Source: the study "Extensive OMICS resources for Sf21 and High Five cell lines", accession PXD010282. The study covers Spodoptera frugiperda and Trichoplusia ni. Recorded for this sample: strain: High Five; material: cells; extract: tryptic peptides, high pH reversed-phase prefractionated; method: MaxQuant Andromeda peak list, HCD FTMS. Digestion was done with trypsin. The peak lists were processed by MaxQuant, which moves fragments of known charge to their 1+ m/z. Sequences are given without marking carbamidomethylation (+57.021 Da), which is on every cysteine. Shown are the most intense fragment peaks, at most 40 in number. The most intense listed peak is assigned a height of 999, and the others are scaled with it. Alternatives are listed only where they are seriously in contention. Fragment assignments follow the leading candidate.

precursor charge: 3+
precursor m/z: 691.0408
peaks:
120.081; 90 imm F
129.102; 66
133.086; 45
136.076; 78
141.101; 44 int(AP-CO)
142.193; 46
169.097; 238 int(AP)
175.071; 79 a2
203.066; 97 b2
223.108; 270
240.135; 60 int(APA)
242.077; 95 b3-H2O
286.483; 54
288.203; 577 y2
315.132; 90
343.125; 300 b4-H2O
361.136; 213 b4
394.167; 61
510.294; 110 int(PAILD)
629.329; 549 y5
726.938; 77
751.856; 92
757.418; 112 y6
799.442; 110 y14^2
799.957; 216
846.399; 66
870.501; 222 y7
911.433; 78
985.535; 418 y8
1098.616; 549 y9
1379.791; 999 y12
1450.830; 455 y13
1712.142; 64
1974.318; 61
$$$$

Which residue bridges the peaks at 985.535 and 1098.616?
Subtraction gives 113.081, which matches the residue mass of leucine or isoleucine (L/I) (113.084).

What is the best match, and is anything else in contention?
DSGTIFAPAILDIKPEDLR
ID confidence: confident, 99%